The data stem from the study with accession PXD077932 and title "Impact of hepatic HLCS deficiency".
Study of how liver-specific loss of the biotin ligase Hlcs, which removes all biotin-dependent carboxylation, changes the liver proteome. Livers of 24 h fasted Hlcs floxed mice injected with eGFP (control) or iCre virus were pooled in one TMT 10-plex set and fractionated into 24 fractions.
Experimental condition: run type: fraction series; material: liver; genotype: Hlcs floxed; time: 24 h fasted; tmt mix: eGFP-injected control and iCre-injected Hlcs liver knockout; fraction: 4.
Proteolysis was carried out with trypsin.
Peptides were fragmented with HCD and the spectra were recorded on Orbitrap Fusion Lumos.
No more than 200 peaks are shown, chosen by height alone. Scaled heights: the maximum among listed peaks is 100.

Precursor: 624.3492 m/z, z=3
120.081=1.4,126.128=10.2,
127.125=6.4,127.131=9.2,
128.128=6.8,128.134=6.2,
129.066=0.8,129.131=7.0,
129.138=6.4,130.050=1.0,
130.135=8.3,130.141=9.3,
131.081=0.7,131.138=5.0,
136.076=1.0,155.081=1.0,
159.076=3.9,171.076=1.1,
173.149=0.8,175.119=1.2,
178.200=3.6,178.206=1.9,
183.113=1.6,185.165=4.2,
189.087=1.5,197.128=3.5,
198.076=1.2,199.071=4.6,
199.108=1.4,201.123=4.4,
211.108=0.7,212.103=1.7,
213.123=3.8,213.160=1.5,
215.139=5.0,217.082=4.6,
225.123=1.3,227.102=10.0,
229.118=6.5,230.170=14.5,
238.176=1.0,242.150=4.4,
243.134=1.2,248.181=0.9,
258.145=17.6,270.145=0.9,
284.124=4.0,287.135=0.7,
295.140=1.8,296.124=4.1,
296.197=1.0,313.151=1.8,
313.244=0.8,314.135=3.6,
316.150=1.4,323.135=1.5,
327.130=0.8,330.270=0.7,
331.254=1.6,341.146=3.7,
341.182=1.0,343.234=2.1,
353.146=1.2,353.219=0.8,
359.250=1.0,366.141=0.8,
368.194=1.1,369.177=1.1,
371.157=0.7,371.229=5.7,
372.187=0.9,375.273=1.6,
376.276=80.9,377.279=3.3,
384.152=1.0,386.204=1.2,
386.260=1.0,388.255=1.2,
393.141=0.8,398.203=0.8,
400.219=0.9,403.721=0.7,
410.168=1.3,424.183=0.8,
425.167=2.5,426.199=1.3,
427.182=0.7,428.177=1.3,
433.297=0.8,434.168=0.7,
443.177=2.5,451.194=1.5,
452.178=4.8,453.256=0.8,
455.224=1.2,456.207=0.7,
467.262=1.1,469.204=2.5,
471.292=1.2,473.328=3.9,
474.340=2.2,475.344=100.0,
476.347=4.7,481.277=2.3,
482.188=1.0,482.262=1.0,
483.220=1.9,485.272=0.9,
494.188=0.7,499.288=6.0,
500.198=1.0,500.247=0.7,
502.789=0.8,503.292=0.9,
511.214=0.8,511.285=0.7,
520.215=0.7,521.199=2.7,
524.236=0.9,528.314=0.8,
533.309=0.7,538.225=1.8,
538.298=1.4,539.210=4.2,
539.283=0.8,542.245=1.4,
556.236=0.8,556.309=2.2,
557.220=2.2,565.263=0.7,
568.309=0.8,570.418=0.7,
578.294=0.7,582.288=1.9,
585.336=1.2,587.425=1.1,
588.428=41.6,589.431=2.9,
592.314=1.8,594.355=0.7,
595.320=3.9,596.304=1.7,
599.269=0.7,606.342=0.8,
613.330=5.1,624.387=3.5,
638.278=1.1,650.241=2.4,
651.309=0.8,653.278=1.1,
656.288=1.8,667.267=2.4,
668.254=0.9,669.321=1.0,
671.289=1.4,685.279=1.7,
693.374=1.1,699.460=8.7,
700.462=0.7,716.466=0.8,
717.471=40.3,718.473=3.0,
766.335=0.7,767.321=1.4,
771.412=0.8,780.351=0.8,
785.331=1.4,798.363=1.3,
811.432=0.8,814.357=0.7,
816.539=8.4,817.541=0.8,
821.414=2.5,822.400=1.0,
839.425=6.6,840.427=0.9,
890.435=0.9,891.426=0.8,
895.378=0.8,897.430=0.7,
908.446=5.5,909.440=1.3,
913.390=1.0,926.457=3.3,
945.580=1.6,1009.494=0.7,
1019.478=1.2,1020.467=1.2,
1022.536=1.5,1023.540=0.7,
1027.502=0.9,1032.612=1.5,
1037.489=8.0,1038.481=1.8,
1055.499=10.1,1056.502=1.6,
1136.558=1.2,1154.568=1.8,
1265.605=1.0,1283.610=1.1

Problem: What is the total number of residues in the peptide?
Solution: Length: 16 residues.

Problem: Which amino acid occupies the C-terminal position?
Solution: It is lysine (K).

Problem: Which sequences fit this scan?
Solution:
1. TGVLQGGPESEVEIVK(tmt) (0.99)

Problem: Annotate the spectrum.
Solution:
126.128	reporter
127.125	reporter
127.131	reporter
128.128	reporter
128.134	reporter
129.131	reporter
129.138	reporter
130.135	reporter
130.141	reporter
131.138	reporter
155.081	int GP
159.076	b2
185.165	int VL-CO
189.087	int ES-CO
199.071	int ES-H2O
199.108	int PE-CO
201.123	int EV-CO
211.108	int EV-H2O
212.103	int GGP
213.160	int VL
215.139	int EI-CO
217.082	int ES
225.123	int EI-H2O
227.102	int PE
229.118	int EV
230.170	whole tag
238.176	y2++
242.150	int LQ
243.134	int EI
258.145	b3
284.124	int GPE
296.124	int PES-H2O
314.135	int PES
316.150	int SEV
341.146	int GGPE
343.234	a4
353.219	b4-H2O
359.250	y1-NH3
371.157	int GPES
371.229	b4
376.276	y1
377.279	y1 13C
443.177	int PESE
471.292	a5
475.344	y2
476.347	y2 13C
481.277	b5-H2O
482.262	b5-NH3
499.288	b5
528.314	a6
538.298	b6-H2O
539.283	b6-NH3
542.245	int PESEV
556.309	b6
570.418	y3-H2O
585.336	a7
588.428	y3
589.431	y3 13C
595.320	b7-H2O
596.304	b7-NH3
613.330	b7
671.289	int PESEVE
699.460	y4-H2O
700.462	y4-H2O 13C
717.471	y4
718.473	y4 13C
811.432	a9
816.539	y5
817.541	y5 13C
821.414	b9-H2O
822.400	b9-NH3
839.425	b9
840.427	b9 13C
908.446	b10-H2O
926.457	b10
945.580	y6
1027.502	a11
1032.612	y7
1037.489	b11-H2O
1055.499	b11
1056.502	b11 13C
1136.558	b12-H2O
1154.568	b12
1265.605	b13-H2O
1283.610	b13

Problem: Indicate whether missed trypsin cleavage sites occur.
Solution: None present.